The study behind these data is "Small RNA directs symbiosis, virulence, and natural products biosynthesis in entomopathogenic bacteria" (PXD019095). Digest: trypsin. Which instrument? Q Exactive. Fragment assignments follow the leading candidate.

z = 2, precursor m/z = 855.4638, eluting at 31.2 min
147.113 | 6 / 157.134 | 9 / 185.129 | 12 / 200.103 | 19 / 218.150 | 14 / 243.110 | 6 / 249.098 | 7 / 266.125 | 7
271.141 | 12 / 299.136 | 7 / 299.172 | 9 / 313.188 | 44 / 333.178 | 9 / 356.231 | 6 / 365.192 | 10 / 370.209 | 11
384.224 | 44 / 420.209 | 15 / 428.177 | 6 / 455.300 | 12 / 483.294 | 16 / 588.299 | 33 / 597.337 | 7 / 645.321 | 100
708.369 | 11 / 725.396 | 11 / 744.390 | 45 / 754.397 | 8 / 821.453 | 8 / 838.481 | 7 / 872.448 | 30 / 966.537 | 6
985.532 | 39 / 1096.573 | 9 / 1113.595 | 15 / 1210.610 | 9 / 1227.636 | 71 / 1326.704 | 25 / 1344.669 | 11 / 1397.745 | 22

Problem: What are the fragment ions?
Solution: 147.113 [y1 +K]; 218.150 [y2 +A]; 333.178 [y3 +D]; 420.209 [y4 +S]; 588.299 [y6 +PA]; 645.321 [y7 +G]; 744.390 [y8 +V]; 872.448 [y9 +Q]; 985.532 [y10 +L]; 1113.595 [y11 +Q]; 1227.636 [y12 +N]; 1326.704 [y13 +V]; 1397.745 [y14 +A]; 185.129 [b2 +LA]; 313.188 [b3 +Q]; 384.224 [b4 +A]; 483.294 [b5 +V]; 597.337 [b6 +N]; 725.396 [b7 +Q]; 838.481 [b8 +L]; 966.537 [b9 +Q]; 1096.573 [y11-NH3]; 1210.610 [y12-NH3]; 754.397 [y15-H2O^2]; 708.369 [b7-NH3]; 821.453 [b8-NH3]; 157.134 [a2]; 356.231 [a4]; 455.300 [a5]; 200.103 [int AQ]; 243.110 [int NQ]; 271.141 [int AQA]; 299.172 [int QAV]; 370.209 [int QLQ]

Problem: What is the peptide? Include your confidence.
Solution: LAQAVNQLQVGPASDAK
Match confidence: 0.99

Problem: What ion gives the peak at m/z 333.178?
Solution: At m/z 333.178: y3, corresponding to the last 3 residues (DAK), charge 1+.

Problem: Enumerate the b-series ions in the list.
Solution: b2, b3, b4, b5, b6, b7, b8 and b9.